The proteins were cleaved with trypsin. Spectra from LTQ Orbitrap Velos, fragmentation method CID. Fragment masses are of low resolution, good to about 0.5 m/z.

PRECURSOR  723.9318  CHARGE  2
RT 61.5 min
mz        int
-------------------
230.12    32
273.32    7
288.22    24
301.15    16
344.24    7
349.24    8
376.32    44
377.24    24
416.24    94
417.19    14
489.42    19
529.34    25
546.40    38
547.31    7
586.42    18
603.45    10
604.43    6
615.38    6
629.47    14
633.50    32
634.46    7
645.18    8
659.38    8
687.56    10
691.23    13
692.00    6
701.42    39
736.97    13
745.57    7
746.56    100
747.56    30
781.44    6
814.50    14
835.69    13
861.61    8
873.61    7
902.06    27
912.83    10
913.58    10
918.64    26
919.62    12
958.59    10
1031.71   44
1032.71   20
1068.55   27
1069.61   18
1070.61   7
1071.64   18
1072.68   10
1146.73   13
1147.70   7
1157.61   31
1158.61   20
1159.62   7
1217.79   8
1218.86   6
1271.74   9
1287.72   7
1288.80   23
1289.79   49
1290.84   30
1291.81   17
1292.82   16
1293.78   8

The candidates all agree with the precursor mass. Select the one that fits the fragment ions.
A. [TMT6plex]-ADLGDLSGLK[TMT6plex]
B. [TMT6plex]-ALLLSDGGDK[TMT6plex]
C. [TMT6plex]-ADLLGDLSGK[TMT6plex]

Option A.

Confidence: almost certain
Assignments: a(1) 273.32 | b(1) 301.15 | y(1) 376.32 | b(2) 416.24 | b(2) iso1 417.19 | y(2) 489.42 | b(3) 529.34 | y(3) 546.40 | y(3) iso1 547.31 | b(4) 586.42 | y(4)-H2O 615.38 | y(4) 633.50 | y(4) iso1 634.46 | b(5) 701.42 | y(5) 746.56 | y(5) iso1 747.56 | b(6) 814.50 | y(6) 861.61 | a(7) 873.61 | y(7) 918.64 | y(7) iso1 919.62 | b(8) 958.59 | y(8) 1031.71 | y(8) iso1 1032.71 | b(9) 1071.64 | b(9) iso1 1072.68 | y(9) 1146.73 | y(9) iso1 1147.70